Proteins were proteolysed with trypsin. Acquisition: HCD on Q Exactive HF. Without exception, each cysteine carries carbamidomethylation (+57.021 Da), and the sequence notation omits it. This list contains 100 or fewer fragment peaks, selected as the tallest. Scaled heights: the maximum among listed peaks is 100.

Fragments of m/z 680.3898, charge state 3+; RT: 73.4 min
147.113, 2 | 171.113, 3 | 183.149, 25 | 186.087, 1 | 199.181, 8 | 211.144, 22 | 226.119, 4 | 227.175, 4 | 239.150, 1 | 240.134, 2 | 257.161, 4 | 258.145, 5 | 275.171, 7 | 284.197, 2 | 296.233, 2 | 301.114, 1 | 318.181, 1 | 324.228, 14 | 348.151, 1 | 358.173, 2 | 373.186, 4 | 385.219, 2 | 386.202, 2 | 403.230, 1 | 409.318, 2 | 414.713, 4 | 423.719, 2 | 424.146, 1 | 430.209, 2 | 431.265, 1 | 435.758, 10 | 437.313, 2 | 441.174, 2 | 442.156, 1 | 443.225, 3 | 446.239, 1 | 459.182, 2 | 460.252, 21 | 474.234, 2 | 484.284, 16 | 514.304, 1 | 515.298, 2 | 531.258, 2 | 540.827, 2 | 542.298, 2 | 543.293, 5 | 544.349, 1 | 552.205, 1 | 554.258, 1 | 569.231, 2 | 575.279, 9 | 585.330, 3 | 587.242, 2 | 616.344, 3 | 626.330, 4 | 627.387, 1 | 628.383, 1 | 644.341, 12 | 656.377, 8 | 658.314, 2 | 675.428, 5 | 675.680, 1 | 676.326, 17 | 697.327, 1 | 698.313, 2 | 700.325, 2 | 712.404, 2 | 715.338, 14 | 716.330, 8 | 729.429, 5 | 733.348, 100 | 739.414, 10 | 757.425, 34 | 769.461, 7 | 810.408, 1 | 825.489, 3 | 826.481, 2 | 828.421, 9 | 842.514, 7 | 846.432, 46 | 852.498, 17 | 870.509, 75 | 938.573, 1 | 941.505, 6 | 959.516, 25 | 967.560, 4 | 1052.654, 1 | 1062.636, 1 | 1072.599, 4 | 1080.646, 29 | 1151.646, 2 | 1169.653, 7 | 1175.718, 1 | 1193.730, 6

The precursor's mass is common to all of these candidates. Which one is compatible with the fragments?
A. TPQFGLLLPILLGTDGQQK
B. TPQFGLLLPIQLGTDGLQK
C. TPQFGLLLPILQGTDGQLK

Answer A: TPQFGLLLPILLGTDGQQK. Matched b and y ions: 21 for A, 13 for B and 15 for C.

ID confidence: 99%
Fragment ions: 147.113 = y1+ | 275.171 = y2+ | 403.230 = y3+ | 460.252 = y4+ | 575.279 = y5+ | 676.326 = y6+ | 733.348 = y7+ | 846.432 = y8+ | 423.719 = y8++ | 959.516 = y9+ | 1072.599 = y10+ | 1169.653 = y11+ | 585.330 = y11++ | 474.234 = b4+ | 531.258 = b5+ | 644.341 = b6+ | 757.425 = b7+ | 870.509 = b8+ | 967.560 = b9+ | 1080.646 = b10+ | 1193.730 = b11+ | 257.161 = y2-H2O+ | 258.145 = y2-NH3+ | 385.219 = y3-H2O+ | 386.202 = y3-NH3+ | 443.225 = y4-NH3+ | 658.314 = y6-H2O+ | 715.338 = y7-H2O+ | 358.173 = y7-H2O++ | 828.421 = y8-H2O+ | 414.713 = y8-H2O++ | 941.505 = y9-H2O+ | 1151.646 = y11-H2O+ | 626.330 = b6-H2O+ | 739.414 = b7-H2O+ | 852.498 = b8-H2O+ | 1062.636 = b10-H2O+ | 1175.718 = b11-H2O+ | 171.113 = a2+ | 446.239 = a4+ | 616.344 = a6+ | 729.429 = a7+ | 842.514 = a8+ | 1052.654 = a10+ | 183.149 = int LP-CO | 186.087 = int GQ | 199.181 = int LL-CO | 211.144 = int LP | 226.119 = int PQ | 227.175 = int LL | 284.197 = int GLL | 301.114 = int DGQ | 318.181 = int FGL | 324.228 = int LLP | 373.186 = int PQF | 430.209 = int PQFG | 431.265 = int FGLL | 437.313 = int LLLP | 543.293 = int PQFGL | 656.377 = int PQFGLL